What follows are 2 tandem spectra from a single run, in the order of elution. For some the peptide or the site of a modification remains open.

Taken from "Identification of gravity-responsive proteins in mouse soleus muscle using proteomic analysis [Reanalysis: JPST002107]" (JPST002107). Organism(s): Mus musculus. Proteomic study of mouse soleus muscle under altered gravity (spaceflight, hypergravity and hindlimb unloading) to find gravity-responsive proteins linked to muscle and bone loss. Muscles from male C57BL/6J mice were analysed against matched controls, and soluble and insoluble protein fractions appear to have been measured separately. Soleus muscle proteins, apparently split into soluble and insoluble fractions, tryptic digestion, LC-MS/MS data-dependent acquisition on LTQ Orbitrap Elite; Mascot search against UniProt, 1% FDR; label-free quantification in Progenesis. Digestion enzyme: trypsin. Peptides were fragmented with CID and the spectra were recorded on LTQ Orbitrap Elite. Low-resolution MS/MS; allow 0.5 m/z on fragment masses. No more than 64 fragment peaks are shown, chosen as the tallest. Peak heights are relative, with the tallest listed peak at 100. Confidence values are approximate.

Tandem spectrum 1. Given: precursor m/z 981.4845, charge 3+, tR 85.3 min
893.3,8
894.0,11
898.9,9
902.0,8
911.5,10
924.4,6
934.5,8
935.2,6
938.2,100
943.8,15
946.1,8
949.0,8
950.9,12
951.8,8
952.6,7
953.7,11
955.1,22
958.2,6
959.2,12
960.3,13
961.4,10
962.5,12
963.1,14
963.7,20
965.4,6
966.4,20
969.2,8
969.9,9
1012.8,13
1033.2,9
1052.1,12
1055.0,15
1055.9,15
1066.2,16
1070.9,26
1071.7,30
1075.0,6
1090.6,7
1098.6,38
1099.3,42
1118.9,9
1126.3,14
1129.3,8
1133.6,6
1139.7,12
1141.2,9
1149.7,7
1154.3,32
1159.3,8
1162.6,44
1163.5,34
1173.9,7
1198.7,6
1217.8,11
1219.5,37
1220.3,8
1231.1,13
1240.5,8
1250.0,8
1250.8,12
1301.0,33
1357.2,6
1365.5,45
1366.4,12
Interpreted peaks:
| m/z | ion |
|---|---|
| 1055.0 | y20(2+) |
| 1098.6 | y21(2+) |
| 1162.6 | y22(2+) |
| 1219.5 | y23(2+) |
| 1240.5 | b10 |
| 1301.0 | y24(2+) |
| 1365.5 | y25(2+) |
Suggested sequence: IVEYLQSYDEITAMTGDGVNDAPALKK with an M+1 precursor
Probability: 45%
Could also be: IVEYLQ[Deamidated]SYDEITAMTGDGVNDAPALKK (prob. 15%); IVEYLQSYDEITAMTGDGVN[Deamidated]DAPALKK (prob. 10%)
Measured neutral mass: 2941.432 Da (M+1 peak)

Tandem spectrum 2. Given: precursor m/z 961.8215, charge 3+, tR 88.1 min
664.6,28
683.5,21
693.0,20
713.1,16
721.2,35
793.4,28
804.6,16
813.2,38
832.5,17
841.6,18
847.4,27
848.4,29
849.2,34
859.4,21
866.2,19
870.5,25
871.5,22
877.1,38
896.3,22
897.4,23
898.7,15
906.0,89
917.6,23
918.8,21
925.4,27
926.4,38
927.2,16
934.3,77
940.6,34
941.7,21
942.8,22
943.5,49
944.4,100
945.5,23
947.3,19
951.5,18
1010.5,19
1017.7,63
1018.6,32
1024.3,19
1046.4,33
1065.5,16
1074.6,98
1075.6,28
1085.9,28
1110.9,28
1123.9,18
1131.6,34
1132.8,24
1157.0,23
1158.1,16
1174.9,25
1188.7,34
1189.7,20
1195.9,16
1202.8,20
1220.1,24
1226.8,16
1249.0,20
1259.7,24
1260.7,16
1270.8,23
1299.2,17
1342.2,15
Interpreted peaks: no assignments
Suggested sequence: none found
Measured neutral mass: 2882.443 Da